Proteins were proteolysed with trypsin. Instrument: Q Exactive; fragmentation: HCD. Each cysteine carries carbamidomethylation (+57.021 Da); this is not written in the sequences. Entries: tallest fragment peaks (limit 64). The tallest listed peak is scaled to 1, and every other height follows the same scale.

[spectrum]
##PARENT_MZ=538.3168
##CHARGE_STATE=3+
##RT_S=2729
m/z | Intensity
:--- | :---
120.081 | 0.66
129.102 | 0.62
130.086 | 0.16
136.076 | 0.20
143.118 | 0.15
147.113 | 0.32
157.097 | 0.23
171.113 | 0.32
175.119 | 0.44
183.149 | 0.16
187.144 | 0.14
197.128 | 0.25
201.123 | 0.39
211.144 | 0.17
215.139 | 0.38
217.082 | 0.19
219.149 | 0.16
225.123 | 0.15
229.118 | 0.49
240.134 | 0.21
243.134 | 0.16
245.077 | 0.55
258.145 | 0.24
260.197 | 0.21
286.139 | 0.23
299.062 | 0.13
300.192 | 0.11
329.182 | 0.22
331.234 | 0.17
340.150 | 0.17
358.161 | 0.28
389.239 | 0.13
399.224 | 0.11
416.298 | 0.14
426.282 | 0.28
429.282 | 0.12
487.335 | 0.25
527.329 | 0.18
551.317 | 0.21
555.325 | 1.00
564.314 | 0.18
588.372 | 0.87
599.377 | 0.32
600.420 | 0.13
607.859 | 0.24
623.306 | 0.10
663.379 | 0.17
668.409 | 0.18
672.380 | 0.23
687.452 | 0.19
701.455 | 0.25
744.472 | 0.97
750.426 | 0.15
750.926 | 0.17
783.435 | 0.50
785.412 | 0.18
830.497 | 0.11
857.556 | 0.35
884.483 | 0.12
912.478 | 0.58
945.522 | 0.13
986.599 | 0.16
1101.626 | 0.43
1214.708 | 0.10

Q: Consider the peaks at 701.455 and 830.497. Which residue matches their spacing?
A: The observed gap, 129.042, agrees with the residue mass of glutamate (E), 129.043.

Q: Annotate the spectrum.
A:
m/z 555.325: b5
m/z 588.372: y6
m/z 129.102: y1-H2O
m/z 912.478: b8
m/z 783.435: b7
m/z 147.113: y1
m/z 426.282: b4
m/z 358.161: int(EID)
m/z 701.455: y7
m/z 258.145: int(LGS)
m/z 286.139: int(GVE)
m/z 672.380: y13 2+
m/z 329.182: int(GSLA)
m/z 260.197: y2
m/z 240.134: int(LGS-H2O)
m/z 668.409: b6
m/z 527.329: a5
m/z 340.150: int(EID-H2O)
m/z 331.234: y3
m/z 130.086: y1-NH3
m/z 945.522: y9
m/z 884.483: a8
m/z 399.224: int(LGVE)
m/z 830.497: y8

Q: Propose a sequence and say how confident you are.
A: {"RLGVEIDELGSLALK": "99%"}

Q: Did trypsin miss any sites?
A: Missed sites: 1, after R1.

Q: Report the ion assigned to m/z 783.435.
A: The annotation at m/z 783.435 is b7, which stands for the first 7 residues (RLGVEID), charge 1+.

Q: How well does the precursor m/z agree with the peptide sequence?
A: The calculated m/z is 538.3138, so the error is +5.6 ppm.

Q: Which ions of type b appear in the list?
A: b4, b5, b6, b7 and b8.